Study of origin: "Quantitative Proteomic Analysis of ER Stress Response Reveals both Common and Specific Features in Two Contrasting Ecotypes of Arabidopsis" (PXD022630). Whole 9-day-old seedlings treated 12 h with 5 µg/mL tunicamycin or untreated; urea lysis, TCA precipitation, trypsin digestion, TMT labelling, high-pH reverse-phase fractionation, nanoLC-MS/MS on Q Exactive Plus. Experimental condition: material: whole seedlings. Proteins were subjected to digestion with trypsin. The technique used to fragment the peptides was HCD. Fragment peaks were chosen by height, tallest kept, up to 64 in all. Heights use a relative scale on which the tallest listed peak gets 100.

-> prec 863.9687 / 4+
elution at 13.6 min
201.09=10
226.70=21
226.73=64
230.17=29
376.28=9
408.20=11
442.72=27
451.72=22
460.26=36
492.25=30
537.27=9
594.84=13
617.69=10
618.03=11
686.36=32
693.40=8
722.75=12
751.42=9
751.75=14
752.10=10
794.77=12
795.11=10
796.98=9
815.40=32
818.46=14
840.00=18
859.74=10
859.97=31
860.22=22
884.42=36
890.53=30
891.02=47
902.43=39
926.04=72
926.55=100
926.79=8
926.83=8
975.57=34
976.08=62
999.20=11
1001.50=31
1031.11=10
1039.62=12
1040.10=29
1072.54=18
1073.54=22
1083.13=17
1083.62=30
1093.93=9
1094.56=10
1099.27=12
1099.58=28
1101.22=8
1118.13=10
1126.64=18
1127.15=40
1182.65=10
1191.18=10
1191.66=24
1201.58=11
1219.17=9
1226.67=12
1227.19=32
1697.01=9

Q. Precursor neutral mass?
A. The expression (m/z − 1.00728) × 4 evaluates to 3451.846 Da.

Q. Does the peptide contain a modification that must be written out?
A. Yes, the peptide has a TMT 6/10/11-plex tag on the N-terminus, a TMT 6/10/11-plex tag on K18, a TMT 6/10/11-plex tag on K22 and a TMT 6/10/11-plex tag on K23.

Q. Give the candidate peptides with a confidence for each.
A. (tmt)-TEPEESVAESSQVATSNK(tmt)EEEK(tmt)K(tmt)
Confidence: probable

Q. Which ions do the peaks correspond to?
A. 230.17 -> tag ion; 376.28 -> y1+; 460.26 -> b2+; 617.69 -> y10+++; 618.03 -> y10+++ isotope; 686.36 -> b4+; 693.40 -> y12+++; 751.42 -> y14+++; 751.75 -> y14+++ isotope; 752.10 -> y14+++ 2nd isotope; 815.40 -> b5+; 840.00 -> y8++; 884.42 -> b6-H2O+; 890.53 -> y9++; 891.02 -> y9++ isotope; 902.43 -> b6+; 926.04 -> y10++; 926.55 -> y10++ isotope; 975.57 -> y11++; 976.08 -> y11++ isotope; 1001.50 -> b7+; 1031.11 -> y12-NH3++; 1039.62 -> y12++; 1072.54 -> b8+; 1073.54 -> b8+ isotope; 1083.13 -> y13++; 1083.62 -> y13++ isotope; 1118.13 -> y14-NH3++; 1126.64 -> y14++; 1127.15 -> y14++ isotope; 1182.65 -> y15-NH3++; 1191.18 -> y15++; 1201.58 -> b9+; 1226.67 -> y16++; 1227.19 -> y16++ isotope

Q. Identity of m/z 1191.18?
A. Ion: y15++. m/z: 1191.18. Corresponds to the last 15 residues (ESSQVATSNKEEEKK), charge 2+.